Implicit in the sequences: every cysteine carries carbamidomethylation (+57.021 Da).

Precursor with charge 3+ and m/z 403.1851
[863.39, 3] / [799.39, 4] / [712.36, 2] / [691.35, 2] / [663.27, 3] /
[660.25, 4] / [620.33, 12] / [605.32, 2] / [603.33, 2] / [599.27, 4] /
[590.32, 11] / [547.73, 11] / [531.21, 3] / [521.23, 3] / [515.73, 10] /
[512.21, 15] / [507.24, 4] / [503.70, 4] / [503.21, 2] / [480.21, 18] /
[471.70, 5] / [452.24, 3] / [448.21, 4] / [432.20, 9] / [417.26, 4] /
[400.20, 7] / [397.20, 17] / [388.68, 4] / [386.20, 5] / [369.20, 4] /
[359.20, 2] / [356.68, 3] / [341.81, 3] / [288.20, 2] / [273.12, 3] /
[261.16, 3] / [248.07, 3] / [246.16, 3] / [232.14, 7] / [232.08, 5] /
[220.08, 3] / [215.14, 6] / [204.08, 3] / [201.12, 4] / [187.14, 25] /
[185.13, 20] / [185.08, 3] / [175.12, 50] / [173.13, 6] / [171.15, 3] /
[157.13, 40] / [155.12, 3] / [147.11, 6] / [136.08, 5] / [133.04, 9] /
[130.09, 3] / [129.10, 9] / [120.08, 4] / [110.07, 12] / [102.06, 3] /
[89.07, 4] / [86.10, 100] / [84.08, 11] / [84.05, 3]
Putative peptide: LACSLM[Oxidation]M[Oxidation]HGR (secure, 99%)
Modifications: oxidation on M6 and oxidation on M7
Elemental formula: C47H82N16O15S3
Explained intensity: 64%
Cleavages seen: 8 of 9
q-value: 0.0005
Stretches of unproven order: none
Assignments: Imm-L/I = 86.10; Imm-H = 110.07; Imm-C(cam) = 133.04; a2 = 157.13; SL-CO internal = 173.13; y1 = 175.12; b2 = 185.13; SL internal = 201.12; AC-CO internal = 204.08; CS-CO internal = 220.08; AC internal = 232.08; y2 = 232.14; CS internal = 248.07; y8+++ = 341.81; y6-CH4SO++ = 356.68; y3 = 369.20; y6++ = 388.68; y4-CH4SO = 452.24; y8-CH4SO++ = 480.21; y8-H2O++ = 503.21; y8-NH3++ = 503.70; y8++ = 512.21; y9-CH4SO++ = 515.73; y9++ = 547.73; y5-CH4SO = 599.27; y5 = 663.27; y6-CH4SO = 712.36; y7 = 863.39

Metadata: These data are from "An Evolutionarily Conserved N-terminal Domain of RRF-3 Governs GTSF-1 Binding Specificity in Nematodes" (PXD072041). Species listed for the study: Caenorhabditis briggsae and Pristionchus pacificus. Recorded for this sample: material: whole animals (gravid adults); genotype: wild type; treatment: IgG control (rabbit IgG); time: adult; extract: immunoprecipitation. Peptides were produced with trypsin as the protease. Run on Q Exactive Plus, fragmented with HCD.